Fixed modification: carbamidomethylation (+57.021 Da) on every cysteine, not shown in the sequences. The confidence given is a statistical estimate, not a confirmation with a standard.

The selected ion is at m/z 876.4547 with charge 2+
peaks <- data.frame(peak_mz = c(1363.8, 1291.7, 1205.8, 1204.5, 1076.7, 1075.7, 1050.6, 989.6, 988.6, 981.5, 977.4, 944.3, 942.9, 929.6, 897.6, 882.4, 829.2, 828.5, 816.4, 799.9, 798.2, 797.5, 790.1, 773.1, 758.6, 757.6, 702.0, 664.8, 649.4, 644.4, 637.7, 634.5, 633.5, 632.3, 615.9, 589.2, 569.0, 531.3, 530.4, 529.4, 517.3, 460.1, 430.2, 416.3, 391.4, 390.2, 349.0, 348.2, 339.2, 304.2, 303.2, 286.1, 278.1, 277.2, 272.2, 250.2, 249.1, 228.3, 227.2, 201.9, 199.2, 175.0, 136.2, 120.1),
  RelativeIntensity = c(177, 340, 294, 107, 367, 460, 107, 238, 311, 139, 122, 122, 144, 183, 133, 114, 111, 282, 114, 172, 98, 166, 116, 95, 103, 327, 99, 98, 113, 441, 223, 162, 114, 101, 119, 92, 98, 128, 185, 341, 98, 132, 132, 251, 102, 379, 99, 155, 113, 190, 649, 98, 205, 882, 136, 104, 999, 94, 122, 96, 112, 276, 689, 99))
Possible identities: {"YILASESCALDIIGAR": "99%"}
Chemical formula: C76H126N20O25S
Theoretical neutral mass: 1750.8924 Da
Intensity explained: 53%
Cleavages seen: 13 of 15
Protein's organism: Methylorubrum extorquens
Precursor neutral mass: 1750.895 Da
Residues whose order the peaks leave open: Y1-I2, G14-A15
Annotation:
* 175.0 = y1
* 249.1 = a2
* 277.2 = b2
* 286.1 = y3-NH3
* 303.2 = y3
* 390.2 = b3
* 391.4 = b3 13C
* 416.3 = y4
* 529.4 = y5
* 644.4 = y6
* 649.4 = a6
* 757.6 = y7
* 758.6 = y7 13C
* 828.5 = y8
* 977.4 = b9-H2O
* 988.6 = y9
* 989.6 = y9 13C
* 1075.7 = y10
* 1076.7 = y10 13C
* 1204.5 = y11
* 1291.7 = y12

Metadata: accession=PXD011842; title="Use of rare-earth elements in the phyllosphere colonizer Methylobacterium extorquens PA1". Source species: Methylorubrum extorquens PA1. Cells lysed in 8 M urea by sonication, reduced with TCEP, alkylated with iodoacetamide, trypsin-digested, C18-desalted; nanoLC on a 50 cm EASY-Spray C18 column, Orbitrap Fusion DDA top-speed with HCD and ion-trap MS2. Conditions of this sample: strain: PA1; material: bacterial cells. Proteins were subjected to digestion with trypsin. Acquisition details: instrument Orbitrap Fusion, fragmentation HCD. Low-resolution MS/MS; allow 0.5 m/z on fragment masses.